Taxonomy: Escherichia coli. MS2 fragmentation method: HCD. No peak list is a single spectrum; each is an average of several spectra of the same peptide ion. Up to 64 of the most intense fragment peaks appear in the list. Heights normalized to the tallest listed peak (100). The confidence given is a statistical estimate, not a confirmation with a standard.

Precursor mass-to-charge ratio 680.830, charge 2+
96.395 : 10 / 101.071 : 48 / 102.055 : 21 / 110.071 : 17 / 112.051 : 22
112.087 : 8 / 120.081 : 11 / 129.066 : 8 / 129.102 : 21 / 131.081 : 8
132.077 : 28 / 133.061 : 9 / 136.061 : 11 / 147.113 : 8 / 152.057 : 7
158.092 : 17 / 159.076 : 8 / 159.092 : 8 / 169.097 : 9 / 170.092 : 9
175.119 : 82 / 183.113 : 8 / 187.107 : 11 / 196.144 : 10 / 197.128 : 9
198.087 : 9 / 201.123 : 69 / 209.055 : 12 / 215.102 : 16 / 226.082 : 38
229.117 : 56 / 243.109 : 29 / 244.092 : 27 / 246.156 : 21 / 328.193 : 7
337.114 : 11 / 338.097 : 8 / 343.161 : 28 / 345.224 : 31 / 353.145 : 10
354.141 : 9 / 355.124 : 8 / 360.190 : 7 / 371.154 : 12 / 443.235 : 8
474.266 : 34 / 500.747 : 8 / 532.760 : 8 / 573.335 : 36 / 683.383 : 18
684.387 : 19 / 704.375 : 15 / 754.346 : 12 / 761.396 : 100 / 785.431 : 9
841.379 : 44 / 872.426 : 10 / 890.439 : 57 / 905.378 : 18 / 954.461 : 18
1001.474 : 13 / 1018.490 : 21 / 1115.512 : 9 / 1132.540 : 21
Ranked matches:
* VENQEGMVEVAR 0.99
Formula: C55H93N17O21S
Matched intensity: 62%
Ions assigned: {"761.396": "y7", "175.119": "y1", "201.123": "a2", "890.439": "y8", "229.117": "b2", "101.071": "Imm-Q", "226.082": "int EN-H2O", "573.335": "y5", "474.266": "y4", "345.224": "y3", "243.109": "int NQ", "343.161": "b3", "244.092": "int EN", "1018.490": "y9", "102.055": "Imm-E", "246.156": "y2", "1132.540": "y10", "158.092": "y1-NH3", "704.375": "y6", "1001.474": "y9-NH3", "872.426": "y8-H2O", "1115.512": "b10", "112.087": "Imm-R-NH3", "500.747": "y9-H2O^2"}